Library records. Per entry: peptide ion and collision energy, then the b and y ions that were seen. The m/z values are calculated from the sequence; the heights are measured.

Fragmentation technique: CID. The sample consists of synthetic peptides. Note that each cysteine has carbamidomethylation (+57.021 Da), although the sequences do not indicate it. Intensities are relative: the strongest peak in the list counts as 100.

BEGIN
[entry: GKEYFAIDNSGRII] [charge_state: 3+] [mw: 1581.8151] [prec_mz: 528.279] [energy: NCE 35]
Peak m/z;Int. [%];label
158.087;1;b3^2
186.124;8;b2
201.147;1;y3^2
245.186;5;y2
273.174;3;y5^2
313.153;2;b5^2
315.166;3;b3
330.195;13;y6^2
348.671;9;b6^2
387.709;19;y7^2
401.287;4;y3
405.213;49;b7^2
444.251;19;y8^2
458.309;61;y4
462.727;64;b8^2
478.230;16;b4
479.769;24;y9^2
519.748;29;b9^2
545.341;38;y5
553.304;12;y10^2
563.264;34;b10^2
625.298;19;b5
634.835;2;y11^2
659.383;22;y6
669.826;24;b12^2
696.335;46;b6
699.357;5;y12^2
726.367;100;b13^2
763.404;1;y13^2
774.410;25;y7
809.419;37;b7
887.495;1;y8
924.446;15;b8
958.532;2;y9
1038.489;2;b9
END

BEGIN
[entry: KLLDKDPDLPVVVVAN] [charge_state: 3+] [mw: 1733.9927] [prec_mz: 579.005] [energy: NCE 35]
Peak m/z;Int. [%];label
178.139;1;b3^2
204.098;3;y2
242.186;1;b2
303.166;3;y3
355.270;1;b3
357.213;1;b6^2
402.235;1;y4
463.253;1;b8^2
470.297;1;b4
501.303;1;y5
519.795;2;b9^2
568.322;1;b10^2
598.392;1;b5
600.372;1;y6
667.390;6;b12^2
713.419;1;b6
716.924;37;b13^2
747.414;1;y14^2
766.458;53;b14^2
801.977;100;b15^2
803.956;4;y15^2
810.472;1;b7
810.508;1;y8
925.499;1;b8
925.535;1;y9
1022.588;1;y10
1038.583;1;b9
1137.615;1;y11
1265.710;1;y12
END

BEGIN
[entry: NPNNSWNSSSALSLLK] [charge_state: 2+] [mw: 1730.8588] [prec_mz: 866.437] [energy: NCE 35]
Peak m/z;Int. [%];label
260.197;4;y2
326.146;5;b3
373.281;9;y3
440.189;16;b4
453.269;1;y9^2
460.313;46;y4
510.290;11;y10^2
527.221;11;b5
573.397;32;y5
644.434;26;y6
713.300;20;b6
731.466;40;y7
760.889;33;y14^2
809.415;100;y15^2
818.498;44;y8
827.343;15;b7
905.530;53;y9
914.375;12;b8
1001.407;13;b9
1019.573;94;y10
1088.439;10;b10
1159.476;15;b11
1205.652;57;y11
1272.560;16;b12
1292.684;58;y12
1359.592;7;b13
1406.727;92;y13
1472.676;6;b14
1520.770;9;y14
1585.760;12;b15
END

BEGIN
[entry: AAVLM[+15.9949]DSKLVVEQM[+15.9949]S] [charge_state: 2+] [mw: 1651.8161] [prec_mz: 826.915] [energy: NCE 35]
Peak m/z;Int. [%];label
242.150;1;b3
253.085;5;y2
355.234;1;b4
381.144;14;y3
473.257;1;b9^2
475.255;7;y8^2
502.269;2;b5
510.186;22;y4
522.792;2;b10^2
572.326;2;b11^2
576.284;2;y10^2
609.255;48;y5
617.296;5;b6
636.847;3;b12^2
649.802;1;y11^2
700.876;6;b13^2
704.328;7;b7
706.344;8;y12^2
708.323;12;y6
755.878;2;y13^2
774.394;68;b14^2
791.397;3;y14^2
832.423;1;b8
945.507;13;b9
949.502;2;y8
1036.534;3;y9
1044.576;85;b10
1143.644;100;b11
1151.561;4;y10
1272.687;34;b12
1298.597;3;y11
1400.745;12;b13
1411.681;1;y12
END